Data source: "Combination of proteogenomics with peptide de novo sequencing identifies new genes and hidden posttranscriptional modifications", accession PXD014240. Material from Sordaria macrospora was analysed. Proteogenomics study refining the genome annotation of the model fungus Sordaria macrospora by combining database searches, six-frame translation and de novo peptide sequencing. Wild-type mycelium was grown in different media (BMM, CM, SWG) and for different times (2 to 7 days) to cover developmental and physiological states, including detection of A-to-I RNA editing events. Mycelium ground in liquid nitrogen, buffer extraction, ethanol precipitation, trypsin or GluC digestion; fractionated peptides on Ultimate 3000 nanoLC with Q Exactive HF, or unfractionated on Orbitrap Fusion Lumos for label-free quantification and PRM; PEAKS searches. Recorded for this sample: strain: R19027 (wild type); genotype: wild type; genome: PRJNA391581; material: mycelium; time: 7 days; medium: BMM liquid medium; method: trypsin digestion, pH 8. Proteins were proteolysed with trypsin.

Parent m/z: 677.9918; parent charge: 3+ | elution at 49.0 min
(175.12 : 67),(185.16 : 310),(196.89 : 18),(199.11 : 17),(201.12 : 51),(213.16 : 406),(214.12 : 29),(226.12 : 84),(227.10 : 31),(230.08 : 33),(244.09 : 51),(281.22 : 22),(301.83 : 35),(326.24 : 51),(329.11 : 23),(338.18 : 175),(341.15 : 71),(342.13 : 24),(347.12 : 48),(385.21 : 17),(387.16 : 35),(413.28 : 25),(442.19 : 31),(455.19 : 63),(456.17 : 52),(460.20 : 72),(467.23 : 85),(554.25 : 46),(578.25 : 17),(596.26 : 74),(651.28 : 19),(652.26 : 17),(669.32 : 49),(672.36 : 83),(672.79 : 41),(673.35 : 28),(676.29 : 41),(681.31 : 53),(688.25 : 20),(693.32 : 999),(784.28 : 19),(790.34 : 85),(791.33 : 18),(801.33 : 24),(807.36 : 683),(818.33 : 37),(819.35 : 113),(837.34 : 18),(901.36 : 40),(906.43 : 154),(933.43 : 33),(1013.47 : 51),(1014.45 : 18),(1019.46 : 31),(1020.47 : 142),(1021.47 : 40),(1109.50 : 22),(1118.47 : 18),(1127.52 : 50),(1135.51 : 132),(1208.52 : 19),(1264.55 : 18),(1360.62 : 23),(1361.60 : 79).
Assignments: 175.12 y1 | 338.18 y2 | 467.23 y3 | 596.26 y4 | 693.32 y5 | 807.36 y6 | 906.43 y7 | 1020.47 y8 | 1135.51 y9 | 1360.62 y11 | 213.16 b2 | 326.24 b3 | 413.28 b4 | 672.36 b7 | 578.25 y4-H2O | 676.29 y5-NH3 | 790.34 y6-NH3 | 1118.47 y9-NH3 | 801.33 y14-H2O²⁺ | 1109.50 b11-NH3 | 185.16 a2 | 199.11 PE-CO internal | 201.12 IS internal | 214.12 NV internal | 226.12 PQ internal | 227.10 PE internal | 230.08 DN internal | 244.09 QD internal | 341.15 DPQ internal | 347.12 SGSD internal | 455.19 PQDN internal | 456.17 DPQD internal | 554.25 PQDNV internal
What it could be:
#1 VLISGSDPQDNVNPEEYR - 99%
Modifications: none; Chemical formula: C86H134N24O33; Share of listed intensity explained: 79%; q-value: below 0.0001; Source protein: WSC domain-containing protein (SMACR_04850, A0A8S8ZXU5); Protein positions: 746-763; Taxon: Sordaria macrospora; Measured neutral mass: 2030.954 Da